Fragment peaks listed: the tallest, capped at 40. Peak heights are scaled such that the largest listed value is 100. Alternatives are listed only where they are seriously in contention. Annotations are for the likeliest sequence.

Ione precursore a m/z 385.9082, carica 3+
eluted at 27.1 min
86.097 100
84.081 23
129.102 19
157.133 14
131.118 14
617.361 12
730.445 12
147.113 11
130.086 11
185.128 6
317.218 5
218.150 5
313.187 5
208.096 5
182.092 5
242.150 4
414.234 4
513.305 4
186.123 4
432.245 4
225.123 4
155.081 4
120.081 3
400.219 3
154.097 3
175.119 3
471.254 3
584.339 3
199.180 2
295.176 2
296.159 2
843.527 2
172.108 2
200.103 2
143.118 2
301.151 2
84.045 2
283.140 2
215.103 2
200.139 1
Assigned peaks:
mz,ion
86.097,immonium L/I
84.081,immonium K-NH3
129.102,y1-H2O
157.133,int AL-CO
617.361,y6
730.445,y7
147.113,y1
130.086,y1-NH3
185.128,int AL
317.218,y3
218.150,y2
313.187,b3
242.150,b2
414.234,y4-H2O
513.305,y10-NH3++
186.123,int GK
432.245,y4
225.123,b2-NH3
400.219,int GKDV
295.176,b3-H2O
296.159,b3-NH3
843.527,y8
172.108,int QA-CO
200.103,int QA
301.151,int GKD
84.045,immonium Q-NH3
215.103,int DV
200.139,y2-H2O
Best candidate: LQALLGKDVAK (99%)
Modified residues: none; Formula: C52H94N14O15; Calculated mass: 1154.7023 Da; Mass error: +0.4 ppm; Share of listed intensity explained: 85%; Bond coverage: 8 of 10; Order taken from the database: L1-Q2, G6-K7

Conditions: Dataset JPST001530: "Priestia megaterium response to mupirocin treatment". The sample was obtained from Priestia megaterium NBRC 15308 = ATCC 14581. Conditions of this sample: strain: NBRC 15308 (ATCC 14581). The digestion used trypsin. Analysis was carried out on Q Exactive.